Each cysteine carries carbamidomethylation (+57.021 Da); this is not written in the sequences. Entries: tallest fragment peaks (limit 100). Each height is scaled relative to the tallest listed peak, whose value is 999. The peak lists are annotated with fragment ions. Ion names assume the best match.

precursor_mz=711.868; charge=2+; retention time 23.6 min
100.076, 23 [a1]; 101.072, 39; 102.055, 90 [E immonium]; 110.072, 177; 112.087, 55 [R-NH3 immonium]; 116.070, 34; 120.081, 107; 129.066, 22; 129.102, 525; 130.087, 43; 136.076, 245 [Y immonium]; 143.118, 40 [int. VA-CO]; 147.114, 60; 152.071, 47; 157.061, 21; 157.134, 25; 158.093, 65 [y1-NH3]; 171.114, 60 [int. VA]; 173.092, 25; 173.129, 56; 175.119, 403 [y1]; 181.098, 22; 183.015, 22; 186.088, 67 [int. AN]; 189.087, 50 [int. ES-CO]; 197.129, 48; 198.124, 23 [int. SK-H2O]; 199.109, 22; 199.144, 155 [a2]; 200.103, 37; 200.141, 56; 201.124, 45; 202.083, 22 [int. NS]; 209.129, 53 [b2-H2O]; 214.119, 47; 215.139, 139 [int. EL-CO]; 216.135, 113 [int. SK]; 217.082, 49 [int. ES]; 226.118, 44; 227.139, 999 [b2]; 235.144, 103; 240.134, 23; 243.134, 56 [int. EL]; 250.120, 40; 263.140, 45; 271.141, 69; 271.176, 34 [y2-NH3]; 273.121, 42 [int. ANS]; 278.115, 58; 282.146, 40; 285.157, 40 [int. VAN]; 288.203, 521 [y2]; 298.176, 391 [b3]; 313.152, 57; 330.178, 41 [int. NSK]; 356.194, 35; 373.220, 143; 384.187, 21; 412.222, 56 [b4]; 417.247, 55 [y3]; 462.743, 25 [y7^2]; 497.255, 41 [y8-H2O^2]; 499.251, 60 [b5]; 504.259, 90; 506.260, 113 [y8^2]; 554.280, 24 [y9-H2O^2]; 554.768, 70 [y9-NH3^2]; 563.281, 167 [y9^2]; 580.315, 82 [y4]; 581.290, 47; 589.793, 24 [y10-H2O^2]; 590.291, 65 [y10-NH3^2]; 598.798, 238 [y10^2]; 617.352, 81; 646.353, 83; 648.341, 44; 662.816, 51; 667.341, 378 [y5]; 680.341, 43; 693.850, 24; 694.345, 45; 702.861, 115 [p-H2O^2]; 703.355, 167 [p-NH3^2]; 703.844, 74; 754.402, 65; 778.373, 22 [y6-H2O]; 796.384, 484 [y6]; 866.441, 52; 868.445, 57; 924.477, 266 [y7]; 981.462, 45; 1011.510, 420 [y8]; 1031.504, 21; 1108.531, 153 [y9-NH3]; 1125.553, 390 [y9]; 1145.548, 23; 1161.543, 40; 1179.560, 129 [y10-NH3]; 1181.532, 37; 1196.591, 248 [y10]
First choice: (fo)-VVANSKESYELR (90%)
Modifications: formylation on the N-terminus | Molecular formula: C61H99N17O22 | Monoisotopic mass: 1421.7151 Da | Cleavages seen: 10 of 11

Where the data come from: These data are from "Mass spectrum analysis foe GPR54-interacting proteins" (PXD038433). The biological material was derived from Mus musculus. Conditions of this sample: strain: RAW264.7; material: macrophage cell line whole-cell lysate; time: 20 minutes; extract: anti-Gpr54 immunoprecipitation, on-bead tryptic digest. Digest: trypsin. How were the spectra acquired? On Q Exactive, using HCD.